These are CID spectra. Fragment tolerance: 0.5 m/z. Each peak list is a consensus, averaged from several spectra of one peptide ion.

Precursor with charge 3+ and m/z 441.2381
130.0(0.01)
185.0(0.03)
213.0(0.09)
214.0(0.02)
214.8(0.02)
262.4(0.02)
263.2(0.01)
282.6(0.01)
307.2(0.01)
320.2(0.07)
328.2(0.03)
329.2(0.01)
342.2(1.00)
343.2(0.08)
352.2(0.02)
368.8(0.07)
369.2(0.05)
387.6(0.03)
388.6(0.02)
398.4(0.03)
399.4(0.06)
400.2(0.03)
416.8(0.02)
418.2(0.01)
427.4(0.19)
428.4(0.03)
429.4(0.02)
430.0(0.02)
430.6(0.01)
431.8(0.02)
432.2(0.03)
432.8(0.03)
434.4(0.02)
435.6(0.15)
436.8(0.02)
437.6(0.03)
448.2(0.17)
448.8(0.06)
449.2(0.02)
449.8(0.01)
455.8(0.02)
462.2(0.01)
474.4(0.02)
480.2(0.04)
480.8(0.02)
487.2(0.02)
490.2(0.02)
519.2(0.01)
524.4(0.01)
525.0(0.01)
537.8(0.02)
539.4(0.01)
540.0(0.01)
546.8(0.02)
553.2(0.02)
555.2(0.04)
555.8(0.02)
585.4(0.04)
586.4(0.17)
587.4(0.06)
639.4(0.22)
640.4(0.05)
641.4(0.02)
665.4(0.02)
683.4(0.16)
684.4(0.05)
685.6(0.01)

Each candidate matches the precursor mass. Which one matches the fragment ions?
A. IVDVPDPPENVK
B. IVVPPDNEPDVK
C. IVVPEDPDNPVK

Candidate A: IVDVPDPPENVK. Series b and y, matched ions: 11 for A, 3 for B and 3 for C.

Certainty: 99%
Assigned peaks:
b6 2+ 320.2
b3 328.2
y6 2+ 342.2
b7 2+ 368.8
b4 427.4
b4 M+1 428.4
precursor-H2O 3+ 435.6
y8 2+ 448.2
y5 586.4
y5 M+1 587.4
b6 639.4
b6 M+1 640.4
y6 683.4
y6 M+1 684.4